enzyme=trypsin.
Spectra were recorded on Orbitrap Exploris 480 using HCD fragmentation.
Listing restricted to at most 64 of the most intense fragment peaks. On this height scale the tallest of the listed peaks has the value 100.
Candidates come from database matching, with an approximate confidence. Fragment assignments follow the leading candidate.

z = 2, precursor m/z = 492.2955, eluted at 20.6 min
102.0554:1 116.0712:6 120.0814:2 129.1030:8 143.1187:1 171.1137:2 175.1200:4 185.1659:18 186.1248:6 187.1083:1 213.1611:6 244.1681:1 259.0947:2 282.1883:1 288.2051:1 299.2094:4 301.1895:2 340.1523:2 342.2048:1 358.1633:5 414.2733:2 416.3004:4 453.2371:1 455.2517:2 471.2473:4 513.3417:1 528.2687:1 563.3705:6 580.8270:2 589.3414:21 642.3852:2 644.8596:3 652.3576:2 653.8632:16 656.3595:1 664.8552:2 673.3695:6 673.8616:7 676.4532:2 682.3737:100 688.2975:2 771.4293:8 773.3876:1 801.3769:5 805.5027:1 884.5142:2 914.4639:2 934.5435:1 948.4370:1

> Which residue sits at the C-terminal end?
Proline [P].

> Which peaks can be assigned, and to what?
y1 116.0712
y2 244.1681
y3 301.1895
y4 414.2733
y5 513.3417
y6 642.3852
y7 771.4293
y8 884.5142
b2 213.1611
b3 342.2048
b4 471.2473
b4-H2O 453.2371
a2 185.1659
imm(E) 102.0554

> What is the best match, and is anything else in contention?
VIEEVLGKP [confident, 99%]
Likely interfering peptide: LGESREELFKLR [z=3] - b2 171.1137, y1 175.1200, y2 288.2051, y3 416.3004, y4 563.3705, y5 676.4532, b7 801.3769, y6 805.5027, b8 914.4639, y7 934.5435